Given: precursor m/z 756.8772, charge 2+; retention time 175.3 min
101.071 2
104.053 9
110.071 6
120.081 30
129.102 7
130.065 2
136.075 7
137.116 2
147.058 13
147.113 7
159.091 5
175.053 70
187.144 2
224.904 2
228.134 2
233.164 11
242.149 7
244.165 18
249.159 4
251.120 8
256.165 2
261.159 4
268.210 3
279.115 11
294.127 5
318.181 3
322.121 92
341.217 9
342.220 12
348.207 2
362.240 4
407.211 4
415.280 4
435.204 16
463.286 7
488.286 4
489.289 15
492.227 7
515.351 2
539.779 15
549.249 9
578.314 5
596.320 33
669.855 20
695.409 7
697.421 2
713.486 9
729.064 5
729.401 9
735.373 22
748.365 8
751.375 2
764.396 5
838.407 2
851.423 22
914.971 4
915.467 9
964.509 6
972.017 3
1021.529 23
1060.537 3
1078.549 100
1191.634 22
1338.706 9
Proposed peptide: (carb)-MFIGGLSWDTSKK
Est. probability: 99%
Could also be: none in contention
Modifications: carbamylation on the N-terminus
Chemical formula: C68H105N17O20S
Explained intensity: 76%
Bond coverage: 11 of 12
Organism: Homo sapiens
Marked peaks:
101.071 2 ?
104.053 9 immonium M
110.071 6 ?
120.081 30 immonium F
129.102 7 y1-H2O
130.065 2 ?
136.075 7 ?
137.116 2 ?
147.058 13 a1
147.113 7 y1
159.091 5 immonium W
175.053 70 b1
187.144 2 ?
224.904 2 ?
228.134 2 int(IGG)
233.164 11 int(FI-CO)
242.149 7 ?
244.165 18 ?
249.159 4 ?
251.120 8 ?
256.165 2 ?
261.159 4 int(FI)
268.210 3 ?
279.115 11 ?
294.127 5 a2
318.181 3 int(FIG)
322.121 92 b2
341.217 9 int(IGGL)
342.220 12 ?
348.207 2 ?
362.240 4 y3
407.211 4 a3
415.280 4 ?
435.204 16 b3
463.286 7 y4
488.286 4 ?
489.289 15 ?
492.227 7 b4
515.351 2 ?
539.779 15 y10(2+)
549.249 9 b5
578.314 5 y5
596.320 33 y11(2+)
669.855 20 y12(2+)
695.409 7 ?
697.421 2 ?
713.486 9 ?
729.064 5 ?
729.401 9 ?
735.373 22 ?
748.365 8 p-NH3(2+)
751.375 2 ?
764.396 5 y6
838.407 2 ?
851.423 22 y7
914.971 4 ?
915.467 9 ?
964.509 6 y8
972.017 3 ?
1021.529 23 y9
1060.537 3 y10-H2O
1078.549 100 y10
1191.634 22 y11
1338.706 9 y12

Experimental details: Sample: Homo sapiens. The study asks how loss of mitochondrial DNA affects the whole cell by comparing rho0 cells with their parental osteosarcoma line 143B.TK-. Proteome, phosphoproteome and ubiquitinome were quantified by SILAC with label-swap replicates, so each run holds a mix of both cell lines. Targeted metabolomics by MRM was done alongside. Sample details: material: cells; strain: 143B.TK- and its rho0 derivative (mixed); method: SILAC labelling, Q Exactive; silac mix: rho0 cells versus parental 143B.TK- cells; fraction: pH 11. Enzymatic digestion was performed using trypsin. Fragmentation was done with HCD.